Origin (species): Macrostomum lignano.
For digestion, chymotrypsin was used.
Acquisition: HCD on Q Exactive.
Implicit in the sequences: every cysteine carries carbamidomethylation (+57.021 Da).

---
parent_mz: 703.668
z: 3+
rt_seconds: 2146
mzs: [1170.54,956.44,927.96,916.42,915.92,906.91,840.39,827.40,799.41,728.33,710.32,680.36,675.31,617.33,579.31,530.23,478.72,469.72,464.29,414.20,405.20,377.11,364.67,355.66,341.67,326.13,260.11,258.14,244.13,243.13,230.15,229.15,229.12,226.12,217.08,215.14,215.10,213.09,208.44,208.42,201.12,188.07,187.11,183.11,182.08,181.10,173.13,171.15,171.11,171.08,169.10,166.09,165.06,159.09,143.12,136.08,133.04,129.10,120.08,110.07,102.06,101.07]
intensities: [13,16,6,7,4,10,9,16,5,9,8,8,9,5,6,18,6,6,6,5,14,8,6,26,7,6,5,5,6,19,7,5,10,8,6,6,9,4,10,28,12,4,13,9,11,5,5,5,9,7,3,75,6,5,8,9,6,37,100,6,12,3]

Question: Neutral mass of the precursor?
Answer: Using (m/z − 1.00728) × 3, the mass is 2107.982 Da.

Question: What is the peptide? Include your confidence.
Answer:
  DSRGNPTVEVDVCTDKGLF: very strong, 99%

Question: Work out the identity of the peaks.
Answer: 102.06 immonium E, 120.08 immonium F, 133.04 immonium C(cam), 143.12 internal-GL-CO, 166.09 y1, 171.11 internal-GL, 173.13 internal-TV-CO, 183.11 internal-TV-H2O, 187.11 internal-VD-CO, 201.12 internal-TV, 215.10 internal-VD, 217.08 internal-TD, 229.12 internal-VE, 244.13 internal-DK, 260.11 internal-VC, 355.66 b7-H2O++, 364.67 b7++, 377.11 internal-CTD, 405.20 b8-H2O++, 414.20 b8++, 464.29 y4, 469.72 b9-H2O++, 478.72 b9++, 530.23 b5, 579.31 y5, 680.36 y6, 710.32 b7-H2O, 728.33 b7, 799.41 a8, 827.40 b8, 840.39 y7, 906.91 b17-H2O++, 915.92 b17++, 916.42 b17++ isotope, 956.44 b9, 1170.54 b11

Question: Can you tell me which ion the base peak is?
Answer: m/z 120.08 is identified as immonium F, representing the immonium ion of phenylalanine.

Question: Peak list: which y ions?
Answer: y1, y4, y5, y6 and y7.

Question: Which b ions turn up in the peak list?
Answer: b5, b7, b8, b9, b11 and b17.

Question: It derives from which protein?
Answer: Enolase (A0A1I8GJC7), residues 13 to 31; the same sequence is also encoded elsewhere (other genes: 2).